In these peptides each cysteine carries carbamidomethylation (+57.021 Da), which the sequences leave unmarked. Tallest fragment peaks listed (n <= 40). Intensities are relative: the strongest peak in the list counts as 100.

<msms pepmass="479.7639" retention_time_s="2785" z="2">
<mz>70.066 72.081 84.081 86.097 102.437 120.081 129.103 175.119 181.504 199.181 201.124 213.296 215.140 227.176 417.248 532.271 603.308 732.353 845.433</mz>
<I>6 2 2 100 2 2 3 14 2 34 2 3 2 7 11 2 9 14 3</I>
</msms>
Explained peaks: y1 +R at 175.119 | y3 +LE at 417.248 | y4 +D at 532.271 | y5 +A at 603.308 | y6 +E at 732.353 | y7 +L at 845.433 | b2 +LL at 227.176 | a2 at 199.181 | L/I immonium at 86.097
Likeliest peptide: LLEADLER
Est. probability: 90%
Mods: none; Chemical formula: C41H71N11O15; Error: +0.1 ppm; Intensity explained: 88%; Neutral mass: 957.513 Da

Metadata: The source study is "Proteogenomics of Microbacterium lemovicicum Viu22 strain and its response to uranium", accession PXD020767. Sampled organism(s): Microbacterium sp. LEw-1055. Peptides were produced with trypsin as the protease. Instrument for these spectra: Q Exactive HF.